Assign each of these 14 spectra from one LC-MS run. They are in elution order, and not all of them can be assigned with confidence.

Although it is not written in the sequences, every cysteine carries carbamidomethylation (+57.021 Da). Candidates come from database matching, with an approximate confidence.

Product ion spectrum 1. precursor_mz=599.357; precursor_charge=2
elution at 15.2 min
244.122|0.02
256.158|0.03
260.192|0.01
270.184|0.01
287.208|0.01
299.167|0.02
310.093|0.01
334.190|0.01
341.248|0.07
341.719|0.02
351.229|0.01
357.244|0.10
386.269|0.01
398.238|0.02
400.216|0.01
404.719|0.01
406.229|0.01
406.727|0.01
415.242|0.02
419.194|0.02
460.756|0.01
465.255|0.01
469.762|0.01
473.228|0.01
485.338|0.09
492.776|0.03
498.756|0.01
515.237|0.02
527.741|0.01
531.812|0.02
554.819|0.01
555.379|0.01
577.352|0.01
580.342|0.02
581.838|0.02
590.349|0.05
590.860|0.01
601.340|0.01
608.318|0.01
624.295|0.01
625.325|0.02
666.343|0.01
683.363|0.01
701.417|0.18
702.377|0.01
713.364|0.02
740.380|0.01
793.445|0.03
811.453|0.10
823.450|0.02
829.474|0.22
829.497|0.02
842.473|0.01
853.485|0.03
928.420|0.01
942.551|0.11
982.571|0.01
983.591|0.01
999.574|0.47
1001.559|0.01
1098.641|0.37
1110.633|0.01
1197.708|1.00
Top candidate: VVGLQTDKPLK [confident, 99%]
Matched peaks:
  260.192 y2
  357.244 y3
  485.338 y4
  701.417 y6
  829.474 y7
  415.242 y7^2
  942.551 y8
  999.574 y9
  1098.641 y10
  256.158 b3
  713.364 b7
  469.762 b9^2
  811.453 y7-18
  406.229 y7-18^2
  406.727 y7-17^2
  351.229 b4-18
  580.342 b6-18
  823.450 b8-18
  460.756 b9-18^2
  590.349 parent-18^2
  1197.708 parent
  299.167 int(GLQ)
  398.238 int(VGLQ)
  400.216 int(GLQT)
  473.228 int(QTDK)

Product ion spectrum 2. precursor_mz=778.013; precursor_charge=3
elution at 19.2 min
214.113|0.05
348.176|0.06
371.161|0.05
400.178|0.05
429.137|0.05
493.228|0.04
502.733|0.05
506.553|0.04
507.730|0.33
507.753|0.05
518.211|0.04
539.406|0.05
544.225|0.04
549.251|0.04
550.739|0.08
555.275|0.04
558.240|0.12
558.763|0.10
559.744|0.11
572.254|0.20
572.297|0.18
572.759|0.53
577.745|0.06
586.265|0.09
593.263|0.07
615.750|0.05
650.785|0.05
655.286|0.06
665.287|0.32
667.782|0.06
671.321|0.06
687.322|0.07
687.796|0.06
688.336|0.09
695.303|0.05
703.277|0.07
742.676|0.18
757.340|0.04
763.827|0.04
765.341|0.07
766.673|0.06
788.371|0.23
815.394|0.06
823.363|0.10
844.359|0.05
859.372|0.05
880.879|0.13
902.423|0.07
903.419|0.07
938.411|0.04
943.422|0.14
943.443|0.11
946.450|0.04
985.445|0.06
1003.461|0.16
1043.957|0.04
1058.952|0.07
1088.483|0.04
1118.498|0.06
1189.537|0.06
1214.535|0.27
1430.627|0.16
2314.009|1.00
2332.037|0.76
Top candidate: VGGKEDDLEAEADTNTDPQEAK [fairly confident, 90%]
Matched peaks:
  572.297 y5
  687.322 y6
  788.371 y7
  902.423 y8
  1003.461 y9
  1118.498 y10
  559.744 y10^2
  1189.537 y11
  695.303 y13^2
  1088.483 y20^2
  214.113 b3
  943.443 b9
  507.730 b10^2
  572.254 b11^2
  1214.535 b12
  665.287 b13^2
  1430.627 b14
  823.363 b16^2
  880.879 b17^2
  555.275 y5-17
  985.445 y9-18
  493.228 y9-18^2
  550.739 y10-18^2
  586.265 y11-18^2
  650.785 y12-18^2
  763.827 b15-18^2
  2332.037 parent
  903.419 y8 isotope

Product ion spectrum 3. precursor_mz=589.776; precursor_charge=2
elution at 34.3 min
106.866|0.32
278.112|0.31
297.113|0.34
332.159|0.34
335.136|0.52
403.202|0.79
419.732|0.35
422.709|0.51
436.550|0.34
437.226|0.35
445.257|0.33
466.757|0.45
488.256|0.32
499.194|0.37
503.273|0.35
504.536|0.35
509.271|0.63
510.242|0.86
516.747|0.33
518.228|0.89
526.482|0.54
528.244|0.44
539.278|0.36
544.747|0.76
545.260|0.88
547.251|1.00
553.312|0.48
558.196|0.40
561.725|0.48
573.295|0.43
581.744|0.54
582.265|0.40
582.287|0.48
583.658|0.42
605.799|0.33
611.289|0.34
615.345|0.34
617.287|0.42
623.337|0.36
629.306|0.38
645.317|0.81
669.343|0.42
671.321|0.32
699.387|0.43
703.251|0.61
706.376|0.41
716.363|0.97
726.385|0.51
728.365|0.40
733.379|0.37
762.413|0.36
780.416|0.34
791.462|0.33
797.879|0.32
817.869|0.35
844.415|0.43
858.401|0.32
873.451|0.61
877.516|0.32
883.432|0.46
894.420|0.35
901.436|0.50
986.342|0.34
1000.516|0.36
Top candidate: VVDAM[Oxidation]LAQGVC [fairly confident, 90%]
Matched peaks:
  278.112 y2
  335.136 y3
  645.317 b6
  716.363 b7
  844.415 b8
  901.436 b9
  1000.516 b10
  780.416 b8-64
  883.432 b9-18

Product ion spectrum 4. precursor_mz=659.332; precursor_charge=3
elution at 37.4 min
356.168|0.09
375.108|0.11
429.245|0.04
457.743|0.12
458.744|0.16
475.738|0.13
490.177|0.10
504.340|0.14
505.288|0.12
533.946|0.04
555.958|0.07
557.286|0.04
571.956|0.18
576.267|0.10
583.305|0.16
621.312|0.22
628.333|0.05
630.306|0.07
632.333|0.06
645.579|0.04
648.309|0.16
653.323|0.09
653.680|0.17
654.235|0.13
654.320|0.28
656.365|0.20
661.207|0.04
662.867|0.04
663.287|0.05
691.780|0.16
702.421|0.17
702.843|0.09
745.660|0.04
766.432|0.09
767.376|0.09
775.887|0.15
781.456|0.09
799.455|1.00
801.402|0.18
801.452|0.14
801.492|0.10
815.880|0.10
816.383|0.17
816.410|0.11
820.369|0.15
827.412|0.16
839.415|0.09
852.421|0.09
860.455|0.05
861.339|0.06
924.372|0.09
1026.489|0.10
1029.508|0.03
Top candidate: DIAKEVFGSDDPAEVQKK [fairly confident, 90%]
Matched peaks:
  702.421 y6
  799.455 y7
  457.743 y8^2
  1029.508 y9
  557.286 b5
  656.365 b6
  860.455 b8
  781.456 y7-18
  653.323 parent-18^3
  375.108 int(GSDD)

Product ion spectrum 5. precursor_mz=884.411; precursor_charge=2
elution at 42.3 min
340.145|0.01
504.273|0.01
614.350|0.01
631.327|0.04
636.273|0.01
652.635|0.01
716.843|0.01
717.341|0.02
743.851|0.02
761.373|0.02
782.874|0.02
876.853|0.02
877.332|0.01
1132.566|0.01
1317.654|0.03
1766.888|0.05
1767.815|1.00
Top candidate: GFMDGKEEIESLQER [fairly confident, 90%]
Matched peaks:
  761.373 y6
  1317.654 y11
  716.843 y12^2
  636.273 b6
  877.332 b8-17
  1767.815 parent
  717.341 y12^2 isotope

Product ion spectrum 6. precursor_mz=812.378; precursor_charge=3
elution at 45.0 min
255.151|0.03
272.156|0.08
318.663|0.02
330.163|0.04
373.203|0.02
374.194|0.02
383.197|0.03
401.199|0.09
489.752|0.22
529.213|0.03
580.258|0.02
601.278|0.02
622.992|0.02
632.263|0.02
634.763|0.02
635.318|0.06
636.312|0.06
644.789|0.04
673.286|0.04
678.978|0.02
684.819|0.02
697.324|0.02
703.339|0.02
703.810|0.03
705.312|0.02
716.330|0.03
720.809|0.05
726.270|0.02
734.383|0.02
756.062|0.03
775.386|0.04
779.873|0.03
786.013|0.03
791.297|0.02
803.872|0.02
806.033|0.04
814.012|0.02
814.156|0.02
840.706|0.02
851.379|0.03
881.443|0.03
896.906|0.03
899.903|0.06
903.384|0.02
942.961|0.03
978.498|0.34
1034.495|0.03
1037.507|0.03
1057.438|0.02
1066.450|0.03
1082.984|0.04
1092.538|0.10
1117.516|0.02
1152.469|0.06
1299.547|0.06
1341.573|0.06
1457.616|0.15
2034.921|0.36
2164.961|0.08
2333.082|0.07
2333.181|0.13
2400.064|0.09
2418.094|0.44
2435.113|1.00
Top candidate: ASLEPGDHGTTYGGNPFVCAAVSK [fairly confident, 90%]
Matched peaks:
  635.318 y6
  734.383 y7
  881.443 y8
  978.498 y9
  489.752 y9^2
  1092.538 y10
  2034.921 y20
  272.156 b3
  401.199 b4
  1066.450 b11
  1457.616 b15
  851.379 b17^2
  383.197 b4-18
  634.763 b13-18^2
  720.809 b15-17^2
  373.203 a4
  2435.113 parent
  330.163 int(SLE)

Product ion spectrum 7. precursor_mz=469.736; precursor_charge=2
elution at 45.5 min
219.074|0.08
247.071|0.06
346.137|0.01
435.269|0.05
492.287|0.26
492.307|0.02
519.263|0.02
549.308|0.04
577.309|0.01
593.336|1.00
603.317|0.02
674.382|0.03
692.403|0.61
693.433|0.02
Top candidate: DMVTGFIR [confident, 99%]
Matched peaks:
  435.269 y3
  492.287 y4
  593.336 y5
  692.403 y6
  247.071 b2
  346.137 b3
  674.382 y6-18
  219.074 a2

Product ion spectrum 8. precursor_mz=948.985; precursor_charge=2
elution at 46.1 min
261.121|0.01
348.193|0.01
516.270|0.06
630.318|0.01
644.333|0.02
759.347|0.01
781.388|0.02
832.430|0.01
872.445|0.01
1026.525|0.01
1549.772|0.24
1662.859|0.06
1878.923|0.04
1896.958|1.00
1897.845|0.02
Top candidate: YALPNAEIMIHQPSGGAK [fairly confident, 90%]
Matched peaks:
  516.270 y6
  644.333 y7
  781.388 y8
  1549.772 y15
  1662.859 y16
  348.193 b3
  630.318 b6
  872.445 b8
  1896.958 parent

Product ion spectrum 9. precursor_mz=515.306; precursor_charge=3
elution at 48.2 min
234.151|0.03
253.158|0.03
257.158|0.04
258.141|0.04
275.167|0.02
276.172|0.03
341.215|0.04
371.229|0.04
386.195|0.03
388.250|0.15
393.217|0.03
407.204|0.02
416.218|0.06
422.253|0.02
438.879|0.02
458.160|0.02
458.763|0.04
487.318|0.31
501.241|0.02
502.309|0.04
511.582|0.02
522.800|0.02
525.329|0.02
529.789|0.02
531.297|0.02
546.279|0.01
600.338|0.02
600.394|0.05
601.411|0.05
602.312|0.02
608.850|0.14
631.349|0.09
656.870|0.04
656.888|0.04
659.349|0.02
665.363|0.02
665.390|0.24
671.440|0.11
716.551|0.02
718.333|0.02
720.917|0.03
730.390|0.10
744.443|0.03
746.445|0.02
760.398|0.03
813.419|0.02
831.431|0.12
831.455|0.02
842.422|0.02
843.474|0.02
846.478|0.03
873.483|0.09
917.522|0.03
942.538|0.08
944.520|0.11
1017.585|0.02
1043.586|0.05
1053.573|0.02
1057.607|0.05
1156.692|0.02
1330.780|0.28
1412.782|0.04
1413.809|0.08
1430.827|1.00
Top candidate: ITLRPYEAIVIQK [confident, 99%]
Matched peaks:
  275.167 y2
  388.250 y3
  487.318 y4
  600.394 y5
  671.440 y6
  608.850 y10^2
  665.390 y11^2
  1430.827 y12
  744.443 b6
  873.483 b7
  944.520 b8
  1057.607 b9
  1156.692 b10
  257.158 y2-18
  258.141 y2-17
  371.229 y3-17
  1043.586 y9-17
  600.338 y10-17^2
  656.888 y11-17^2
  1413.809 y12-17
  234.151 b4-17^2
  341.215 int(VIQ)

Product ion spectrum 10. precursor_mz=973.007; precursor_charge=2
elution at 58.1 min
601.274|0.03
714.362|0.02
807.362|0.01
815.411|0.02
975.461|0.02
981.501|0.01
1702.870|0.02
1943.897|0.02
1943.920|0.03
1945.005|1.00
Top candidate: LEDKDITGTLGQLDEIGK [tentative, 60%]
Matched peaks:
  1702.870 y16
  601.274 b5
  714.362 b6
  815.411 b7
  1945.005 parent

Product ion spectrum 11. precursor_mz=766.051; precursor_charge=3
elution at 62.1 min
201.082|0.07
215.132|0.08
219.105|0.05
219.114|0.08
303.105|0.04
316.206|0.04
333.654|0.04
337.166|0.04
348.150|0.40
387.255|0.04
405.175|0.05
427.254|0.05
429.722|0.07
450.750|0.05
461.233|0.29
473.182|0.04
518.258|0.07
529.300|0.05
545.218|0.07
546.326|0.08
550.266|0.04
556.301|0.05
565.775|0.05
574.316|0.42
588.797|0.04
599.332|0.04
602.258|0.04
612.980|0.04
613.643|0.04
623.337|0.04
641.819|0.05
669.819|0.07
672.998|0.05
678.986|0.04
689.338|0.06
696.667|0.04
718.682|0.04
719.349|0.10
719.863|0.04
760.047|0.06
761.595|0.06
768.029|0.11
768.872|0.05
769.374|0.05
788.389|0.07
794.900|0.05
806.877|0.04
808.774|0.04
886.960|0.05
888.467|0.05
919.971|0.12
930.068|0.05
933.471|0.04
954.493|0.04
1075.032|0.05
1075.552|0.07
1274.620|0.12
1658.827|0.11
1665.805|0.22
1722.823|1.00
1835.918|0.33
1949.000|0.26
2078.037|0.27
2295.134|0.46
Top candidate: FAELLGEVVTDSTEKNLQM[Oxidation]R [fairly confident, 90%]
Matched peaks:
  518.258 y8^2
  669.819 y11^2
  719.349 y12^2
  768.872 y13^2
  1665.805 y14
  1722.823 y15
  1835.918 y16
  1949.000 y17
  2078.037 y18
  1075.032 y19^2
  219.114 b2
  348.150 b3
  461.233 b4
  574.316 b5
  788.389 y6-17
  1274.620 y11-64
  1658.827 y15-64
  556.301 b5-18
  546.326 a5
  760.047 parent-18^3
  427.254 int(AELL)
  769.374 y13^2 isotope

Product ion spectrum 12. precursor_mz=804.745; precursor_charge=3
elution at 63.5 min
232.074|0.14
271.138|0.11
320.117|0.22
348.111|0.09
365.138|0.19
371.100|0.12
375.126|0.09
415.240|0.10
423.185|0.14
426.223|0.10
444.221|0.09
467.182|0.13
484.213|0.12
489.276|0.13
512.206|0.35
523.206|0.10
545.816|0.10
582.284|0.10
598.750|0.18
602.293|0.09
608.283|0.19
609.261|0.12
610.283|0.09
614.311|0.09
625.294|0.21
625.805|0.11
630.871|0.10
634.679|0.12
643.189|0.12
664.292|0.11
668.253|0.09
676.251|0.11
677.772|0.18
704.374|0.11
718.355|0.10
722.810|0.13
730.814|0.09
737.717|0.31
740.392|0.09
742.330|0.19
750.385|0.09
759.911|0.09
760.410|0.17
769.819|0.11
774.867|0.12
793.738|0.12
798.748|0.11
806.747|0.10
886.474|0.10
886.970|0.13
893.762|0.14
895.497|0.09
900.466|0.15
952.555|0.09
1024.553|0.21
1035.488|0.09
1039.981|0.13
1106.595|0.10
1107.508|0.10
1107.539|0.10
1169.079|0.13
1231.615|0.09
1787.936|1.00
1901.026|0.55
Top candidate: SNYFIGNVEEGLKESETVIKR [tentative, 60%]
Matched peaks:
  1787.936 y16
  1901.026 y17
  1024.553 y18^2
  737.717 y19^3
  365.138 b3
  512.206 b4
  625.294 b5
  348.111 b3-17
  608.283 b5-17
  664.292 b6-18
  484.213 a4
  798.748 parent-18^3
  271.138 int(GNV)

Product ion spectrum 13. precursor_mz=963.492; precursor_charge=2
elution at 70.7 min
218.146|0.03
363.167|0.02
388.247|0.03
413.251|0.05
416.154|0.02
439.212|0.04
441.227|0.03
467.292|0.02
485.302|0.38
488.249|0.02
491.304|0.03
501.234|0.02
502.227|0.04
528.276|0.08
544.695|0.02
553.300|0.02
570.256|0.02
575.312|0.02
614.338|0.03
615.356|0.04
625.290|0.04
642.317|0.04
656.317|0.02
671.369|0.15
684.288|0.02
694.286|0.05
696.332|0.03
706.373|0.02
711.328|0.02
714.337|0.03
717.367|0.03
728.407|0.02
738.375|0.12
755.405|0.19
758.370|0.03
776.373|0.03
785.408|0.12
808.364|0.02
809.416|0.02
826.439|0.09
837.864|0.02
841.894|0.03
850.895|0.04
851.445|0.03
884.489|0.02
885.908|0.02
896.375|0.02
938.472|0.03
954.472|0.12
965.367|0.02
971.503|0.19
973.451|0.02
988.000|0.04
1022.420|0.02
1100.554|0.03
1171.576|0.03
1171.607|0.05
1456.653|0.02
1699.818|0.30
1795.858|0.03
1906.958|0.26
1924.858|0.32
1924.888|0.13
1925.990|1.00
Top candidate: LIWDNLAESVNGEPGLAK [confident, 99%]
Matched peaks:
  218.146 y2
  388.247 y4
  485.302 y5
  614.338 y6
  671.369 y7
  785.408 y8
  884.489 y9
  971.503 y10
  1100.554 y11
  1171.607 y12
  1699.818 y16
  413.251 b3
  528.276 b4
  642.317 b5
  755.405 b6
  826.439 b7
  954.472 y10-17
  841.894 y16-17^2
  1795.858 y17-17
  625.290 b5-17
  738.375 b6-17
  809.416 b7-17
  938.472 b8-17
  1925.990 parent
  416.154 int(WDN)

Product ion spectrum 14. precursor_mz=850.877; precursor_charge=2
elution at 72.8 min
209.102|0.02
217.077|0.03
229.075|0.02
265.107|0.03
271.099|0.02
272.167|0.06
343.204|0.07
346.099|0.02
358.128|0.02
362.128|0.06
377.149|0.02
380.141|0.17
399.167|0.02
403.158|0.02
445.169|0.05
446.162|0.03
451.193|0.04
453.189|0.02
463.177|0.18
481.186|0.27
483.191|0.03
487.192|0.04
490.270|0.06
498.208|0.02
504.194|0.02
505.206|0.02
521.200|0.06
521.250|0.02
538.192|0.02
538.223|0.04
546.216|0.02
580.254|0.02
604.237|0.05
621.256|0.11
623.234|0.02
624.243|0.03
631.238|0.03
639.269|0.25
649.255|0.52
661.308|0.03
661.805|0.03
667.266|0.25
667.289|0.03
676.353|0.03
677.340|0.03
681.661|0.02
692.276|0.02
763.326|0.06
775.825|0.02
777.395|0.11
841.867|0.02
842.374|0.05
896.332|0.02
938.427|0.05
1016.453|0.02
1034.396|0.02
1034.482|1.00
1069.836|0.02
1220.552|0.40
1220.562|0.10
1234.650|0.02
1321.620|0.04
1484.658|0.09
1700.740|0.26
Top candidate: TDYTWPCTWFAPR [confident, 99%]
Matched peaks:
  272.167 y2
  343.204 y3
  490.270 y4
  676.353 y5
  777.395 y6
  1034.482 y8
  1220.562 y9
  1321.620 y10
  661.308 y10^2
  1484.658 y11
  217.077 b2
  380.141 b3
  481.186 b4
  667.266 b5
  1016.453 y8-18
  362.128 b3-18
  463.177 b4-18
  649.255 b5-18
  453.189 a4
  639.269 a5
  841.867 parent-18^2
  842.374 parent-17^2
  1700.740 parent
  451.193 int(YTW)
  692.276 int(PCTWF)
  661.805 y10^2 isotope

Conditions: Proteins were cut into peptides with trypsin.